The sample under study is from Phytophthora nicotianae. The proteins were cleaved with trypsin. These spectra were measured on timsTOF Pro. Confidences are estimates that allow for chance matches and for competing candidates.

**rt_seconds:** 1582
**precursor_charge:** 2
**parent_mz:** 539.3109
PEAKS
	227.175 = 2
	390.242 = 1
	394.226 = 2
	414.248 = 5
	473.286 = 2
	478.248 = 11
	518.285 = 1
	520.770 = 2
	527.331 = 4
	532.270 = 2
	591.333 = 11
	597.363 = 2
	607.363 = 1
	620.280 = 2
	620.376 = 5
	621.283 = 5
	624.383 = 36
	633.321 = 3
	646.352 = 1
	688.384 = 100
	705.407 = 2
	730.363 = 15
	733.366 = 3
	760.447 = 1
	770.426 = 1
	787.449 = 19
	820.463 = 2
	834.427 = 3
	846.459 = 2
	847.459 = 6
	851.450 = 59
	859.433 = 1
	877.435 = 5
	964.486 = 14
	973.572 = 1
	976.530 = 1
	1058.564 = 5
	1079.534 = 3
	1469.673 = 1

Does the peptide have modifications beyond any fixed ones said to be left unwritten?
Yes. On the peptide: oxidation on M7.

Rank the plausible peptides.
#1 LIYPIVM(+15.99)GR, probability 0.99

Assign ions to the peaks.
- 688.384: y(6)
- 851.450: y(7)
- 624.383: y(6)-CH4SO
- 787.449: y(7)-CH4SO
- 478.248: y(4)
- 591.333: y(5)
- 414.248: y(4)-CH4SO
- 527.331: y(5)-CH4SO
- 834.427: y(7)-NH3
- 227.175: b(2)
- 390.242: b(3)

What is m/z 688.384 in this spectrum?
The ion observed at m/z 688.384 is y(6). It represents the last 6 residues (PIVMGR), charge 1+.

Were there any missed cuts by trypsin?
None were missed.

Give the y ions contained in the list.
y4, y5, y6 and y7.

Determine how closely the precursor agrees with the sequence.
Theoretical m/z 539.3099; mass error +1.9 ppm.